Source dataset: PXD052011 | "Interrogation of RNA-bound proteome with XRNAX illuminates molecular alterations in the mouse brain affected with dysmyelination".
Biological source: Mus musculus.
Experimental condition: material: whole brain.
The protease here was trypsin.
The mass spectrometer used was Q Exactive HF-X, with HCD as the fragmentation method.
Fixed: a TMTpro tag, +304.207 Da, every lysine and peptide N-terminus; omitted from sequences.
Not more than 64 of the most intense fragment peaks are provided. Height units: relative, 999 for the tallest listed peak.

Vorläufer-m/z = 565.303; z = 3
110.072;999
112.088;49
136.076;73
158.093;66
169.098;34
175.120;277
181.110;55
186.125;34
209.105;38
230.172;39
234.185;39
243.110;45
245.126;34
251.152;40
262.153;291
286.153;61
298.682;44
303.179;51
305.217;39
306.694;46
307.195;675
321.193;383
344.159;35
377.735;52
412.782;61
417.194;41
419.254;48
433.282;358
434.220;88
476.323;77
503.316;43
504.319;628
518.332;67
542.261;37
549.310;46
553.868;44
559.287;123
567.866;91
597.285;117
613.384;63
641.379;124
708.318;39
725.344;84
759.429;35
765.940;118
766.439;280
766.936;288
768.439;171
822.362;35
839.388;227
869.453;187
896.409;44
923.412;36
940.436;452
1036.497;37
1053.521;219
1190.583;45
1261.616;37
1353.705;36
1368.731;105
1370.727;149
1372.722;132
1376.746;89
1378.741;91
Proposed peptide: QAHLTNQYMQR
Confidence in the match: 99%
Theoretical neutral mass: 1692.8691 Da
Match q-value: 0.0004
Taxon: Mus musculus
Order not shown by the fragments: none
Fragment assignments:
110.072;999 "H immonium"
112.088;49 "R-NH3 immonium"
136.076;73 "Y immonium"
158.093;66 "y1-NH3"
169.098;34 "?"
175.120;277 "y1"
181.110;55 "int. AH-CO"
186.125;34 "?"
209.105;38 "int. AH"
230.172;39 "?"
234.185;39 "?"
243.110;45 "int. NQ"
245.126;34 "?"
251.152;40 "int. HL"
262.153;291 "?"
286.153;61 "y2-NH3"
298.682;44 "?"
303.179;51 "y2"
305.217;39 "tag ion"
306.694;46 "?"
307.195;675 "?"
321.193;383 "b3²⁺"
344.159;35 "int. TNQ"
377.735;52 "b4²⁺"
412.782;61 "?"
417.194;41 "y3-NH3"
419.254;48 "b5-H2O²⁺"
433.282;358 "?"
434.220;88 "y3"
476.323;77 "a2"
503.316;43 "?"
504.319;628 "b2"
518.332;67 "?"
542.261;37 "?"
549.310;46 "b7²⁺"
553.868;44 "?"
559.287;123 "?"
567.866;91 "?"
597.285;117 "y4"
613.384;63 "a3"
641.379;124 "b3"
708.318;39 "y5-NH3"
725.344;84 "y5"
759.429;35 "?"
765.940;118 "?"
766.439;280 "?"
766.936;288 "?"
768.439;171 "?"
822.362;35 "y6-NH3"
839.388;227 "y6"
869.453;187 "?"
896.409;44 "?"
923.412;36 "y7-NH3"
940.436;452 "y7"
1036.497;37 "y8-NH3"
1053.521;219 "y8"
1190.583;45 "y9"
1261.616;37 "y10"
1353.705;36 "?"
1368.731;105 "?"
1370.727;149 "?"
1372.722;132 "?"
1376.746;89 "?"
1378.741;91 "?"